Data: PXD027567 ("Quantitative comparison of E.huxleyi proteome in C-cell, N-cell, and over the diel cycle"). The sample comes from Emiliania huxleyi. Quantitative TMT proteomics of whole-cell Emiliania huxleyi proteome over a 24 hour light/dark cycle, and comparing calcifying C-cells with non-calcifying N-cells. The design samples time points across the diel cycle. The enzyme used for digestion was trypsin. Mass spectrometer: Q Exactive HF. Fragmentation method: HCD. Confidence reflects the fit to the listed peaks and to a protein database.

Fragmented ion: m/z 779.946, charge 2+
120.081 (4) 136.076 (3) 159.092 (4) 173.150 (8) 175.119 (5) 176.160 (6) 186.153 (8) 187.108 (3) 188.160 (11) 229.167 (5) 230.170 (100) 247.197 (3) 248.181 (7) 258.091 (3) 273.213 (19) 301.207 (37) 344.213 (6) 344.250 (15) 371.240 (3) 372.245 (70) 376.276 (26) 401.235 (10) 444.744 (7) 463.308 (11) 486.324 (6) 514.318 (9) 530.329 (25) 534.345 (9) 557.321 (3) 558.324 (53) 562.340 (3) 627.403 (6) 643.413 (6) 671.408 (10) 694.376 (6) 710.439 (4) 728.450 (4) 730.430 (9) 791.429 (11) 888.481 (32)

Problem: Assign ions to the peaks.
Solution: 376.28 y1 +K[+229.1629] | 463.31 y2 +S | 534.35 y3 +A | 694.38 y4 +C[+57.0215] | 791.43 y5 +P | 888.48 y6 +P | 444.74 y6^2 | 301.21 b1 +[+229.1629]-A | 372.25 b2 +A | 558.32 b3 +W | 671.41 b4 +I | 273.21 a1 | 344.25 a2 | 530.33 a3 | 643.41 a4 | 258.09 internal PC[+57.0215] | 159.09 W immonium | 230.17 whole tag

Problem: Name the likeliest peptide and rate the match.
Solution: [+229.1629]-AAWIPPC[+57.0215]ASK[+229.1629], probability 99%